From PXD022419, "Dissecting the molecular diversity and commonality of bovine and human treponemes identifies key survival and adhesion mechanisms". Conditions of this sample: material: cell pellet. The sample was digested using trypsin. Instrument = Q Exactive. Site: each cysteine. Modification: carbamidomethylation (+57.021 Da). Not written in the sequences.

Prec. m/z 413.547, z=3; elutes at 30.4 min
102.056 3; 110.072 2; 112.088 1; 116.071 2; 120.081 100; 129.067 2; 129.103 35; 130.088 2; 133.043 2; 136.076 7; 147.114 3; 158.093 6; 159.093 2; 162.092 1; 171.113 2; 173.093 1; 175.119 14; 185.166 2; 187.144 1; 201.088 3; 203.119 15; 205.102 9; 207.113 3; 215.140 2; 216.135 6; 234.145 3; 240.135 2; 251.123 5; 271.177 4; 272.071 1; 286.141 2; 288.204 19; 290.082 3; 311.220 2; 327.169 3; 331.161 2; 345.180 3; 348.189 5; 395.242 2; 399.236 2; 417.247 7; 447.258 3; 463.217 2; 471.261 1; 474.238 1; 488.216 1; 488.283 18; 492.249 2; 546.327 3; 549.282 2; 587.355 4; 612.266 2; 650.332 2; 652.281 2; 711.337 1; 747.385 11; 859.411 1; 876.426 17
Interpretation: FSKECVAELR (high, 99%)
Molecular formula: C53H87N15O17S
Calculated monoisotopic mass: 1237.6125 Da
Share of listed intensity explained: 66%
Bond coverage: 7 of 9
Order not shown by the fragments: F1-K3
Peak labels: y1 175.119, y2 288.204, y3 417.247, y4 488.283, y5 587.355, y6 747.385, y7 876.426, b4 492.249, b5 652.281, y1-NH3 158.093, y2-NH3 271.177, y3-H2O 399.236, y4-NH3 471.261, y7-NH3 859.411, b4-H2O 474.238, a2 207.113, VA internal 171.113, AE-CO internal 173.093, AE internal 201.088, SK internal 216.135, EC-H2O internal 272.071, EC internal 290.082, SKE-H2O internal 327.169, SKE internal 345.180, imm E 102.056, imm R-NH3 112.088, imm F 120.081, imm C(cam) 133.043